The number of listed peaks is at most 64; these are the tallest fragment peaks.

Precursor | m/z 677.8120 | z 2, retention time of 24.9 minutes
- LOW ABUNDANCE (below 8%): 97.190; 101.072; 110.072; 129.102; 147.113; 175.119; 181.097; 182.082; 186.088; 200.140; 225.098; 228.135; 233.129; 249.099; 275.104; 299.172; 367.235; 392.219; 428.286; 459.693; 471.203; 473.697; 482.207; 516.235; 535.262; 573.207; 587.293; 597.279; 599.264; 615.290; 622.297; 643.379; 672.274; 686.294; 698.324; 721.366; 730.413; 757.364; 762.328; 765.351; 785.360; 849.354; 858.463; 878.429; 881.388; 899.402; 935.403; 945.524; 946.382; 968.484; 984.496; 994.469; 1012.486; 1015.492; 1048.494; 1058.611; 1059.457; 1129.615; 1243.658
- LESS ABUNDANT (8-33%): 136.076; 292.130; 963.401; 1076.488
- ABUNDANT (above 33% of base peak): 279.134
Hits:
  YQVSHM[Oxidation]SNIPY | 99%
Mods: oxidation on M6 | Cleavages seen: 7 of 10 | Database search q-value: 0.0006 | Protein match: Vitellogenin B (A0A4Y5R7W2) | Neutral mass: 1353.609 Da | Order taken from the database: Y1-Q2, V3-H5
Peak annotations:
182.08	y1
279.13	y2
392.22	y3
292.13	b2
615.29	b5
762.33	b6
849.35	b7
963.40	b8
482.21	b8(2+)
1076.49	b9
275.10	b2-17
597.28	b5-18
698.32	b6-64
785.36	b7-64
899.40	b8-64
946.38	b8-17
1012.49	b9-64
1059.46	b9-17
587.29	a5
935.40	a8
1048.49	a9
200.14	QV-28 internal
225.10	SH internal
228.14	QV internal
471.20	VSHM[Oxidation] internal
101.07	imm Q
110.07	imm H
136.08	imm Y

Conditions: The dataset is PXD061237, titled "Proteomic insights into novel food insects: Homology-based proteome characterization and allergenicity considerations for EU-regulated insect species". Recorded for this sample: material: dried whole insect powder. Proteins were proteolysed with trypsin. The experiment used Q Exactive HF as its mass spectrometer.